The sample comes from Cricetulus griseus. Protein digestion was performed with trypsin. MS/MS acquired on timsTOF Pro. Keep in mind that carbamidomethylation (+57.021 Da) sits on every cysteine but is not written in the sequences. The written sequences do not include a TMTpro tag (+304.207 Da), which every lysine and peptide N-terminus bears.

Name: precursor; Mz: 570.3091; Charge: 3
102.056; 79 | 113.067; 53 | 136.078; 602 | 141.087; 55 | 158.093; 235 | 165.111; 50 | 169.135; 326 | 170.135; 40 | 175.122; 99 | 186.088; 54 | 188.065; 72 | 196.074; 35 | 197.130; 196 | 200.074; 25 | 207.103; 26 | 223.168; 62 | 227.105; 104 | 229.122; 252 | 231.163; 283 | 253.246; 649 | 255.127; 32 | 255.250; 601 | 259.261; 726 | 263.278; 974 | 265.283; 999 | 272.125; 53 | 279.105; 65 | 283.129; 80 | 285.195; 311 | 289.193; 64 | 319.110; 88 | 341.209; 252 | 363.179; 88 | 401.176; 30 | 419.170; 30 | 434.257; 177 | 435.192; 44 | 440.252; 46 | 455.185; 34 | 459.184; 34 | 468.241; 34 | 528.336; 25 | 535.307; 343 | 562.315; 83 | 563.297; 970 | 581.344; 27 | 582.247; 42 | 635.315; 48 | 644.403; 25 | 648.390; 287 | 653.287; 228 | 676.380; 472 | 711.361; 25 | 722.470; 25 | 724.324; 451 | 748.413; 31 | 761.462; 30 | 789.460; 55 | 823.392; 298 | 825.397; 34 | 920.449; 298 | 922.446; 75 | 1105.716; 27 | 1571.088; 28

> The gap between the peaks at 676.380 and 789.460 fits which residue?
Difference 113.080, in line with leucine or isoleucine (L/I) (residue mass 113.084).

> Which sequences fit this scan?
1) EEIIPVAAEYDR - 0.99

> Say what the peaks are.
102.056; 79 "immonium E" | 113.067; 53 "?" | 136.078; 602 "immonium Y" | 141.087; 55 "?" | 158.093; 235 "y1-NH3" | 165.111; 50 "?" | 169.135; 326 "?" | 170.135; 40 "?" | 175.122; 99 "y1" | 186.088; 54 "?" | 188.065; 72 "?" | 196.074; 35 "?" | 197.130; 196 "?" | 200.074; 25 "?" | 207.103; 26 "?" | 223.168; 62 "?" | 227.105; 104 "y3²⁺" | 229.122; 252 "?" | 231.163; 283 "?" | 253.246; 649 "?" | 255.127; 32 "?" | 255.250; 601 "?" | 259.261; 726 "?" | 263.278; 974 "?" | 265.283; 999 "?" | 272.125; 53 "int AAE" | 279.105; 65 "?" | 283.129; 80 "?" | 285.195; 311 "?" | 289.193; 64 "?" | 319.110; 88 "?" | 341.209; 252 "?" | 363.179; 88 "?" | 401.176; 30 "?" | 419.170; 30 "?" | 434.257; 177 "b1" | 435.192; 44 "y3-H2O" | 440.252; 46 "?" | 455.185; 34 "?" | 459.184; 34 "?" | 468.241; 34 "int PVAAE" | 528.336; 25 "?" | 535.307; 343 "a2" | 562.315; 83 "?" | 563.297; 970 "b2" | 581.344; 27 "?" | 582.247; 42 "y4" | 635.315; 48 "?" | 644.403; 25 "?" | 648.390; 287 "a3" | 653.287; 228 "y5" | 676.380; 472 "b3" | 711.361; 25 "?" | 722.470; 25 "?" | 724.324; 451 "y6" | 748.413; 31 "?" | 761.462; 30 "?" | 789.460; 55 "b4" | 823.392; 298 "y7" | 825.397; 34 "?" | 920.449; 298 "y8" | 922.446; 75 "?" | 1105.716; 27 "?" | 1571.088; 28 "?"

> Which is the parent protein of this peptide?
Medium-chain specific acyl-CoA dehydrogenase, mitochondrial (Acadm, A0A9J7F7Y3), residues 61 to 72.

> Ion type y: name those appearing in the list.
y1, y3, y4, y5, y6, y7 and y8.

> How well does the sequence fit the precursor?
By calculation the m/z is 570.3074, which means an error of +3.0 ppm.